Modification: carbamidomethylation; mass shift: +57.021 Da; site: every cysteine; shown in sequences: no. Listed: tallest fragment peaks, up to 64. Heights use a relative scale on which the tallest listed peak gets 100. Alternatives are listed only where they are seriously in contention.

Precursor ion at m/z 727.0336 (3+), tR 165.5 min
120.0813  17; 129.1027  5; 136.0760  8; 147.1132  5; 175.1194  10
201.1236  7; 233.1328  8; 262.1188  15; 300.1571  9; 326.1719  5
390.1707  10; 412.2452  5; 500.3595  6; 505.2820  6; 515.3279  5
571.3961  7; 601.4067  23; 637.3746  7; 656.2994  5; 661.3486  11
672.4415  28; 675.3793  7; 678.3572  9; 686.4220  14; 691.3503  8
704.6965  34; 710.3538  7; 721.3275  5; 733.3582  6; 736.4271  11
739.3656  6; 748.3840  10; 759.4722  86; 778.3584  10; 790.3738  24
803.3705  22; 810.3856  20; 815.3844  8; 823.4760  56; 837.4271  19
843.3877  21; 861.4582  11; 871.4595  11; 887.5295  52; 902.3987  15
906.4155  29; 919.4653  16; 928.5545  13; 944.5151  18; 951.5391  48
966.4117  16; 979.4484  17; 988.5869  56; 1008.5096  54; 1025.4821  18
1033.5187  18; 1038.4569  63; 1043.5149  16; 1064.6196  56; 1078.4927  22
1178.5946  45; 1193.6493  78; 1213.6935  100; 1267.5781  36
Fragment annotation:
y1 +R	175.1194
y4 +IVL	500.3595
y5 +T	601.4067
y6 +A	672.4415
y7 +S	759.4722
y8 +Q	887.5295
y9 +T	988.5869
y11 +PQ	1213.6935
b2 +FN	262.1188
b7	966.4117
y12-H2O(2+)	678.3572
b7-CH4SO	902.3987
immonium F	120.0813
Call: FNLFM(ox)HCPQTQSATIVLR (confidence 0.99)
Modifications: oxidation on M5 | Calculated monoisotopic mass: 2178.0714 Da | Error: +3.5 ppm | Share of listed intensity explained: 31% | From protein: T-complex protein 1 subunit eta (BN1205_054440, A0A125YFZ4) | Location: 360-377 | Organism: Toxoplasma gondii | Order not fixed by the main ion series: F1-N2, L3-C7, P8-Q9, I15-L17

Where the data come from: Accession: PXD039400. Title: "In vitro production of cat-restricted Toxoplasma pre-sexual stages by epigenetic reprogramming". The study's record names Homo sapiens and Toxoplasma gondii RH. The digest was prepared with trypsin. Data acquired on Q Exactive HF.